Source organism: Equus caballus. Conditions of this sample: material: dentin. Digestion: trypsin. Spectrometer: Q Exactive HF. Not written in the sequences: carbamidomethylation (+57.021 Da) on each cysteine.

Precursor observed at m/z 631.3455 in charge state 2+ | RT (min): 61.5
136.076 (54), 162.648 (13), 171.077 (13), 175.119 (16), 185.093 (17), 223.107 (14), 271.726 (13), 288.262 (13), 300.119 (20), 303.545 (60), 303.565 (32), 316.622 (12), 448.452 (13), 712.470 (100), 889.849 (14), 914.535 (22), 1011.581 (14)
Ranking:
  YSPSDPLTLLR	90%
Modified residues: none; Precursor mass error: +4.0 ppm; Matched intensity: 58%; Backbone bonds with an ion: 4 of 10; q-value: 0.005; From protein: Sulfhydryl oxidase (QSOX1, A0A9L0RP87); Position in protein: 35-45; Taxon: Equus caballus
Annotated peaks: imm Y 136.076, y1+ 175.119, int(SP) 185.093, a2+ 223.107, int(PSD) 300.119, y6+ 712.470, y8+ 914.535, y9+ 1011.581